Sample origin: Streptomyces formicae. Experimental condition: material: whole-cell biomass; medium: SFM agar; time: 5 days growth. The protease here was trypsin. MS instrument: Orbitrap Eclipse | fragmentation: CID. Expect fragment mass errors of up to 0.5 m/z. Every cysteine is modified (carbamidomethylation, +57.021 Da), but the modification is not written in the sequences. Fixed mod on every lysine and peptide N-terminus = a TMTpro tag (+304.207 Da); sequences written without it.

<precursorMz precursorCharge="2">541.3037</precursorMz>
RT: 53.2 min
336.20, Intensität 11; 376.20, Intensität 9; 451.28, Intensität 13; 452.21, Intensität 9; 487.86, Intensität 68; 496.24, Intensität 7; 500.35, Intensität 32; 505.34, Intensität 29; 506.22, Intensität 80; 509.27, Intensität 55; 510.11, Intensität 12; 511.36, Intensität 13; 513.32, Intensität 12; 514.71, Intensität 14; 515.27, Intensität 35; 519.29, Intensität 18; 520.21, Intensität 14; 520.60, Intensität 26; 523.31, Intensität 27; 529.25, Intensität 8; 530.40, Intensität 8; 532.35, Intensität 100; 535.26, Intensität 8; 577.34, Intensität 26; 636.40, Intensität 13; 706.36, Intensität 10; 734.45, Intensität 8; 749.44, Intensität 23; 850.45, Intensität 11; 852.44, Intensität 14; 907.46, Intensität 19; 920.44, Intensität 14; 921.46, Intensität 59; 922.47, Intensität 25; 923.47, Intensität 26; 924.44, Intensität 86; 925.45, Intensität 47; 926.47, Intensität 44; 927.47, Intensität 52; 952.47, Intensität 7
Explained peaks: 577.34 = y5; 706.36 = y6; 376.20 = b1; 505.34 = b2; 636.40 = b3; 749.44 = b4; 850.45 = b5; 907.46 = b6; 532.35 = precursor-H2O^2
ID: AEMLTGR (confidence 99%)
Mods: only the fixed ones
Elemental formula: C39[13C]7H81N11[15N]2O14S
Calculated monoisotopic mass: 1080.5922 Da
Precursor error: +0.6 ppm
Bonds covered: 6 of 6
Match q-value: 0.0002